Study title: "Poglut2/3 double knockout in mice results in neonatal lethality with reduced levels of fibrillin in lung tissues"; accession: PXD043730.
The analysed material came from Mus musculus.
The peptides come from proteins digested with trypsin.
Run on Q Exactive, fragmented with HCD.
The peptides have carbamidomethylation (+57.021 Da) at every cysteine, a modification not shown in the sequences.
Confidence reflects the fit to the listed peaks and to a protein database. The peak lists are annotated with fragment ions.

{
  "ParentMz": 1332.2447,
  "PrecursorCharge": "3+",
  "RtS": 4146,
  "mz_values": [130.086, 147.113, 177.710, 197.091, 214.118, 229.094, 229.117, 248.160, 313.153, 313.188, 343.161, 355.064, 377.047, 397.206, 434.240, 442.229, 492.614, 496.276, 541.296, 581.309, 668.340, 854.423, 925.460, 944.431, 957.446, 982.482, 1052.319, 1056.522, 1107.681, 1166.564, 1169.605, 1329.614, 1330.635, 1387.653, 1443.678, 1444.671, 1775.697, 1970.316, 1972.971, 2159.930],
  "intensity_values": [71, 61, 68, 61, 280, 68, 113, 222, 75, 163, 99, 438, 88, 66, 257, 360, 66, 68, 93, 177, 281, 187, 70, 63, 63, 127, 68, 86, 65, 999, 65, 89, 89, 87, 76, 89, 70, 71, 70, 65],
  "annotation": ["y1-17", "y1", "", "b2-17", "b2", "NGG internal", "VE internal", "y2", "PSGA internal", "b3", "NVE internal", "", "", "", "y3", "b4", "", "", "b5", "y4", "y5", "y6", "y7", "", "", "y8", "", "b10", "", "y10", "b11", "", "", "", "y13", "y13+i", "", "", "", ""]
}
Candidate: VNVEVSAEDLLTCCGIQCGDGCNGGYPSGAWSFWTK - fairly high
Elemental formula: C170H252N46O58S4 | Monoisotopic mass: 3993.7066 Da | Explained intensity: 72% | Backbone bonds with an ion: 16 of 35 | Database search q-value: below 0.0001 | Source protein: Cathepsin B (Ctsb, P10605) | Taxon: Mus musculus | Order not fixed by the main ion series: V1-N2, S6-L10, T12-N23, G24-Y26, P27-S28